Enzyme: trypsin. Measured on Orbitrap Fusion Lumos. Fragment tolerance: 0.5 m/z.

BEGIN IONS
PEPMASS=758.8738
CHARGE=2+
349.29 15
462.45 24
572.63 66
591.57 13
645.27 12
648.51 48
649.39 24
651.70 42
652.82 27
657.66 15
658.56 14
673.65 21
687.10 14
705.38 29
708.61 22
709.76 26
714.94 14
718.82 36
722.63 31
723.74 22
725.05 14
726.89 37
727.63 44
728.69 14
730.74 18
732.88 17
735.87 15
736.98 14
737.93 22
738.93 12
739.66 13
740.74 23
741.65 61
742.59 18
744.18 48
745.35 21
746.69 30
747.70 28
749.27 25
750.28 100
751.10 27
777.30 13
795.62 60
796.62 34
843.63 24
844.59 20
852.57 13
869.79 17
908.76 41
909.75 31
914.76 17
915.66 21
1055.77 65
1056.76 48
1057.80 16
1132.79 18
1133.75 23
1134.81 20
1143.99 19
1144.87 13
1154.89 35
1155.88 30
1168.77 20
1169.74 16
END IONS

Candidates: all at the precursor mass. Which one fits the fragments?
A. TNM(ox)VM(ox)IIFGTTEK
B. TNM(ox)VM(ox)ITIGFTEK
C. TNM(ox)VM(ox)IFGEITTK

C.

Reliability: high, 99%
Peak labels:
349.29 y3+
462.45 b4+ or y4+
591.57 y5+
648.51 y6+
649.39 y6+ isotope
651.70 y11++
708.61 y12++
722.63 b6+
750.28 parent-H2O++
795.62 y7+
796.62 y7+ isotope
852.57 b7-NH3+
869.79 b7+
908.76 y8+
1055.77 y9+
1056.76 y9+ isotope
1154.89 y10+
1155.88 y10+ isotope
1168.77 b10+
1169.74 b10+ isotope